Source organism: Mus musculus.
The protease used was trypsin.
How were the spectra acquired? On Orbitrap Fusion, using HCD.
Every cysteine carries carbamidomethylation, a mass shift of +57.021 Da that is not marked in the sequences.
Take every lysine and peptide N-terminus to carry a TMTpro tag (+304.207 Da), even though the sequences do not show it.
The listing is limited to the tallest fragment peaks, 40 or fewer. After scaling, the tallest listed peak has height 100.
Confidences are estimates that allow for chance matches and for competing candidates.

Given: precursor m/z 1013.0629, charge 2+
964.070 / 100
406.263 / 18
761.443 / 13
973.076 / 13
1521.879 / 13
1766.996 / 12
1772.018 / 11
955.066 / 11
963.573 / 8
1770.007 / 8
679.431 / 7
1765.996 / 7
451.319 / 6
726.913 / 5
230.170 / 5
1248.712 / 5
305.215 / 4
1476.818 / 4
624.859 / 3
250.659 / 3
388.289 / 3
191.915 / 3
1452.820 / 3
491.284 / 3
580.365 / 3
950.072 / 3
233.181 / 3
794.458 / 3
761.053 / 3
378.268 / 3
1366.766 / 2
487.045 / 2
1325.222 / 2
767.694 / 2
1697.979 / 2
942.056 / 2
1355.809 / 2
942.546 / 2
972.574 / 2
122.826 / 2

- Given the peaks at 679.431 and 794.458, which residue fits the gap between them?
  Observed 115.027, residue mass 115.027, matched to aspartate (D).

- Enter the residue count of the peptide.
  9 residues in total.

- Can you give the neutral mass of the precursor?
  Neutral mass: 2024.111 Da; formula: (m/z − 1.00728) × 2.

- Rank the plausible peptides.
  TPS(+79.97)KEDVEK (secure, 99%)

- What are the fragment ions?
  305.215: cleaved tag
378.268: a1
406.263: b1
451.319: y1
580.365: y2
624.859: b6-98^2+
679.431: y3
761.443: y8-98^2+
794.458: y4
964.070: precursor-98^2+
1248.712: b6-98
1355.809: y6
1476.818: b8-98
1521.879: y8-98

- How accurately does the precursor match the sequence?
  The m/z calculates to 1013.0579, so the error is +4.9 ppm.

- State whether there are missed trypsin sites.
  The enzyme failed to cut after K4, giving a count of 1.